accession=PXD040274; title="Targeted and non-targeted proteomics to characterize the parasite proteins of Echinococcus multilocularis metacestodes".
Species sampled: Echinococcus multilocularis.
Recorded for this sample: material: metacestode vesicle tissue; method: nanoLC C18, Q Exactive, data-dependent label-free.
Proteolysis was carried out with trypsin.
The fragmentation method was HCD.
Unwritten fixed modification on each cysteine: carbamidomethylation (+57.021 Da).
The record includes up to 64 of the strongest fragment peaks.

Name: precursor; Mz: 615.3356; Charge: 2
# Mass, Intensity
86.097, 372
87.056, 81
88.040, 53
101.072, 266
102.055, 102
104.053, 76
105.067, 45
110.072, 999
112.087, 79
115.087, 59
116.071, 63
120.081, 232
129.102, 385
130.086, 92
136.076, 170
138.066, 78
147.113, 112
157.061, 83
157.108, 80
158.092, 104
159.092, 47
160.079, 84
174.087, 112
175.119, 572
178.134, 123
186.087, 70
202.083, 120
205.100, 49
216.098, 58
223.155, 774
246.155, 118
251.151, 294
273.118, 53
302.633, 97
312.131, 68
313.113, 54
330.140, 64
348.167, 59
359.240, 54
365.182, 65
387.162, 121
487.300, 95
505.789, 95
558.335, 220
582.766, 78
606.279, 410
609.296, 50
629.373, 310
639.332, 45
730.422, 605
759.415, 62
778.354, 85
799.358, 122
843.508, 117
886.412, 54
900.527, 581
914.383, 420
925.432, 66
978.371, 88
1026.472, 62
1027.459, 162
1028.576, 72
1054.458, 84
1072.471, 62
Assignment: NSQGLTAAQIAR
Reliability: confident, 99%
Formula: C50H88N18O18
Share of listed intensity explained: 42%
Cleavages seen: 10 of 11
From protein: Ankyrin (A0A068Y9K1)
Residues: 778-789
Species: Echinococcus multilocularis
Assignments: {"730.42": "y7", "900.53": "y9", "175.12": "y1", "86.10": "imm(L/I)", "629.37": "y6", "101.07": "imm(Q)", "558.34": "y5", "387.16": "b4", "202.08": "b2", "246.16": "y2", "843.51": "y8", "174.09": "a2", "158.09": "y1-NH3", "505.79": "y10-H2O++", "487.30": "y4", "87.06": "a1", "157.11": "y1-H2O", "112.09": "imm(R-NH3)", "1028.58": "y10", "312.13": "b3-H2O", "330.14": "b3", "359.24": "y3", "313.11": "b3-NH3", "273.12": "internal SQG"}